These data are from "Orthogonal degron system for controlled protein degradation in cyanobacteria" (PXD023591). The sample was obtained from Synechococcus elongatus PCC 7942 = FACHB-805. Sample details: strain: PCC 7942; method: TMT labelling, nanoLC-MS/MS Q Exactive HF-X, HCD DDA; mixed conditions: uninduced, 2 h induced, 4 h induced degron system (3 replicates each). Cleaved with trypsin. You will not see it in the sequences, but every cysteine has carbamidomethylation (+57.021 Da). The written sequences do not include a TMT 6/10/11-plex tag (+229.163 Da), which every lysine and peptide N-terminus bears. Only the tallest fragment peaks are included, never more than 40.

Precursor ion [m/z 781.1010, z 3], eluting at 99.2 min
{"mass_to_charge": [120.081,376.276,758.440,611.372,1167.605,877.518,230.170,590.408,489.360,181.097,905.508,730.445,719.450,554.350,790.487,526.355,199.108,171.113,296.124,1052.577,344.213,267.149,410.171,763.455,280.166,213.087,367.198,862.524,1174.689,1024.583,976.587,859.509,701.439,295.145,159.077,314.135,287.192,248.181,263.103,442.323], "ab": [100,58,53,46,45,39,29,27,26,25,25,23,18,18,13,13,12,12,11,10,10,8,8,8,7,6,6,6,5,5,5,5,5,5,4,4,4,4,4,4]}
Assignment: GGPLGFFFDPTVSAETIK (99%)
Modifications: only the fixed ones
Bond coverage: 15 of 17
Fragment assignments: y1 (376.276), y2 (489.360), y3 (590.408), y4 (719.450), y5 (790.487), y6 (877.518), y7 (976.587), y9 (1174.689), b1 (287.192), b2 (344.213), b4 (554.350), b5 (611.372), b6 (758.440), b7 (905.508), b8 (1052.577), b9 (1167.605), y4-H2O (701.439), y6-H2O (859.509), a4 (526.355), a6 (730.445), a8 (1024.583), int. SA (159.077), int. LG (171.113), int. PT-H2O (181.097), int. PT (199.108), int. DP (213.087), int. FD (263.103), int. FF-CO (267.149), int. FF (295.145), int. DPT-H2O (296.124), int. DPT (314.135), int. FFD (410.171), imm. F (120.081), tag ion (230.170)